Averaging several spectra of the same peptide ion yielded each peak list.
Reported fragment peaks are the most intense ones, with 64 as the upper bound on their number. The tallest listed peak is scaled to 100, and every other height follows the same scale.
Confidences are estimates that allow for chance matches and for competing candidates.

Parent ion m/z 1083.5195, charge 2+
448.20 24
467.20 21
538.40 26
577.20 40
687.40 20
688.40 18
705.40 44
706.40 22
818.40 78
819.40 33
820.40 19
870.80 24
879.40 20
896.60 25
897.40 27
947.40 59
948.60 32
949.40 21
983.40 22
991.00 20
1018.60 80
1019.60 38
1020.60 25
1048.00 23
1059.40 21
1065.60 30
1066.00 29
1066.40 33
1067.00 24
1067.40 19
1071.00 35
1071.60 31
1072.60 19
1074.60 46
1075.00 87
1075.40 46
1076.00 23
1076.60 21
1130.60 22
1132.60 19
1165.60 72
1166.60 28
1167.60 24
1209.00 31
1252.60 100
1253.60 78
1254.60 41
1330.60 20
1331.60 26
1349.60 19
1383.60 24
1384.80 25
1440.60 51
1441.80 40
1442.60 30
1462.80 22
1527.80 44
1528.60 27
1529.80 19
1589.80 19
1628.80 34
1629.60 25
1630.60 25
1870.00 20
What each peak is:
  448.20 y(3) +LC[+57.0215]R
  577.20 y(4) +E
  705.40 y(5) +Q
  818.40 y(6) +L
  947.40 y(7) +E
  1018.60 y(8) +A
  1165.60 y(9) +F
  1252.60 y(10) +S
  1383.60 y(11) +M
  1440.60 y(12) +G
  1527.80 y(13) +S
  1628.80 y(14) +T
  879.40 y(15)(2+) +Q
  1870.00 y(16) +L
  1048.00 y(18)(2+) +PQ
  538.40 b(5)
  1589.80 b(15)
  687.40 y(5)-H2O
  897.40 b(9)-NH3
  983.40 b(10)-H2O
  1130.60 b(11)-H2O
  1330.60 b(13)-H2O
  1331.60 b(13)-NH3
  1075.00 p-H2O(2+)
  1075.40 p-NH3(2+)
  706.40 y(5) isotope
  819.40 y(6) isotope
  948.60 y(7) isotope
  1019.60 y(8) isotope
  1166.60 y(9) isotope
  1253.60 y(10) isotope
Best candidate: APQLQTSGMSFAELQELC[+57.0215]R (prob. 99%)
Mods: carbamidomethylation on C18; Elemental formula: C91H148N26O31S2; Calculated monoisotopic mass: 2165.0245 Da; Share of listed intensity explained: 60%; Stretches of unproven order: P2-Q3, L17-R19

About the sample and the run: The sample material stems from Danio rerio. Fragmentation | CID. Expect fragment mass errors of up to 0.5 m/z.